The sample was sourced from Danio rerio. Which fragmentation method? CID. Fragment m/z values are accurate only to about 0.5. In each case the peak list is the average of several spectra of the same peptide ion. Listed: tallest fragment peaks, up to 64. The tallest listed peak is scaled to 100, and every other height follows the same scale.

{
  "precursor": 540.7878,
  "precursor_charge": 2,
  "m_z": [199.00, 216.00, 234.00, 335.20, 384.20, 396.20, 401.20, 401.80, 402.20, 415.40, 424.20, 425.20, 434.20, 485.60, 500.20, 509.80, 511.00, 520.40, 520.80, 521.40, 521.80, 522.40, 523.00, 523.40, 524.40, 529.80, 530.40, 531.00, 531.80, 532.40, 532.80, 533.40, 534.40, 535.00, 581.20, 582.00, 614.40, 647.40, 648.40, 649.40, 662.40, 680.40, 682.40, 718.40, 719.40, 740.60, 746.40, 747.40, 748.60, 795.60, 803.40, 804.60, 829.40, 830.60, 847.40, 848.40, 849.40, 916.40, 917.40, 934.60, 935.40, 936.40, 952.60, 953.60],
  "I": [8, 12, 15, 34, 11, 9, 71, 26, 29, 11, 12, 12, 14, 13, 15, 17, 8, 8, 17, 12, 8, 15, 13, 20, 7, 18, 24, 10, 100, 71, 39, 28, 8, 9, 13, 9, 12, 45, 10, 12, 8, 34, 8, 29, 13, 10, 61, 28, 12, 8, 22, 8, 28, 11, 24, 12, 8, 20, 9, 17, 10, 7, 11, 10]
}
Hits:
  REDVFVTSK (very high, 99%)
Modifications: none | Elemental formula: C47H77N13O16 | Theoretical neutral mass: 1079.5611 Da | Share of listed intensity explained: 48% | Backbone bonds with an ion: 6 of 8 | Protein: Aldo-keto reductase family 1 member A1-B (akr1a1b, Q568L5) | Residues whose order the peaks leave open: R1-D3
Peak assignments:
335.20  y3+
384.20  b3-NH3+
401.20  b3+
434.20  y4+
500.20  b4+
531.80  prec-H2O++
581.20  y5+
647.40  b5+
648.40  b5+ 13C
662.40  y6-H2O+
680.40  y6+
718.40  a6+
746.40  b6+
747.40  b6+ 13C
829.40  b7-H2O+
830.60  b7-H2O+ 13C
847.40  b7+
848.40  b7+ 13C
916.40  b8-H2O+
934.60  b8+
935.40  b8+ 13C